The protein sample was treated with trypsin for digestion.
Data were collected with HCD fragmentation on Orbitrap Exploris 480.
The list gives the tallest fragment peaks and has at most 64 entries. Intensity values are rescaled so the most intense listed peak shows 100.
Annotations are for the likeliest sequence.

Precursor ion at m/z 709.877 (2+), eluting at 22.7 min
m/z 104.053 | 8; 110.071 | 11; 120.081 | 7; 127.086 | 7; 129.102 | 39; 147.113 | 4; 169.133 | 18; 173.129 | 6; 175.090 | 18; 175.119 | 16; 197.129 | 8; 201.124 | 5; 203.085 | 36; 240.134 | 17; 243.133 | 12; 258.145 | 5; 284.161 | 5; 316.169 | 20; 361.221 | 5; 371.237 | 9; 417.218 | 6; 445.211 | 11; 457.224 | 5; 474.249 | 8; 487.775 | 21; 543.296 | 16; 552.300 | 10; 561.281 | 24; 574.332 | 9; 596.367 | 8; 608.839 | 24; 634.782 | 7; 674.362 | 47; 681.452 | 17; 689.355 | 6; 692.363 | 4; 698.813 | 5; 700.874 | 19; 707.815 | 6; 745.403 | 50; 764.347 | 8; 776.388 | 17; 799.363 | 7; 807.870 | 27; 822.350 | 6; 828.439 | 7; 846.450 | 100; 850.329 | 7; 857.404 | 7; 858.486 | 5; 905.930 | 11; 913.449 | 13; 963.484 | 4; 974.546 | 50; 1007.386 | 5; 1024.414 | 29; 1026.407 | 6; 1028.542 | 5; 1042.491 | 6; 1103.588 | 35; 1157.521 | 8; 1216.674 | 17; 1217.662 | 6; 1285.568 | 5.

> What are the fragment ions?
175.119: y1 +R
371.237: y3 +PV
474.249: y4 +C
561.281: y5 +S
846.450: y8 +TAL
974.546: y9 +K
487.775: y9++
1103.588: y10 +E
552.300: y10++
1216.674: y11 +L
608.839: y11++
203.085: b2 +AM
316.169: b3 +L
445.211: b4 +E
457.224: y4-NH3
828.439: y8-H2O
543.296: y10-H2O++
175.090: a2
417.218: a4
700.874: p-H2O++
169.133: internal-PV-CO
173.129: internal-LS-CO
197.129: internal-PV
201.124: internal-LS
240.134: internal-EK-H2O
243.133: internal-LE
258.145: internal-EK
104.053: imm(M)

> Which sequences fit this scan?
AMLEKTALSCPVR, secure, 99%
Further peaks fit a co-eluting peptide: MERSGFNSDPVSLEQDEHSDNVSVR (4+), giving y3 361.221, y5 574.332, y6 689.355, y7 776.388, b7 822.350, y8 913.449, b9 1024.414, y9 1042.491, y10 1157.521, y11 1285.568